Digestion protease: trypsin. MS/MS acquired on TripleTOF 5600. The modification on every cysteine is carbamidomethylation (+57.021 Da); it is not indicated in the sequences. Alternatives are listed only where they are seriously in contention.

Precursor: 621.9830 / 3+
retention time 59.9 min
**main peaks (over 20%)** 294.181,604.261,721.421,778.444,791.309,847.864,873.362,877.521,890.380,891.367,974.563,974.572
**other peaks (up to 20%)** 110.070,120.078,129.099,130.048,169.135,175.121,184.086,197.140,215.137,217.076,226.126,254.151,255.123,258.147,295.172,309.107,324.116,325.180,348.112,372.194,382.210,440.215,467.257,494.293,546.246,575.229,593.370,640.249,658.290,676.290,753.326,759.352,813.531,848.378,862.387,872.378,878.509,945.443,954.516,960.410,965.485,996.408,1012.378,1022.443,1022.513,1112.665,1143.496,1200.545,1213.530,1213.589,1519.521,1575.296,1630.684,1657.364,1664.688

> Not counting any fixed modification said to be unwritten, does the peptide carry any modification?
No reportable modification.

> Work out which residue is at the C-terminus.
That is lysine (K).

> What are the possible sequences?
DKDSETDVPVGGAVSLFK (99%)

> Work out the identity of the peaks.
F immonium at 120.08, internal-PVG at 254.15, internal-AVS at 258.15, y2 at 294.18, internal-PVGGA at 382.21, y4 at 494.29, b5 at 575.23, y5 at 593.37, b6 at 676.29, y7 at 721.42, y8 at 778.44, b7 at 791.31, b8-H2O at 872.38, b8-NH3 at 873.36, y9 at 877.52, b8 at 890.38, y10 at 974.56, b11 at 1143.50, b12 at 1200.55

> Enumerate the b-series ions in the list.
b5, b6, b7, b8, b11 and b12.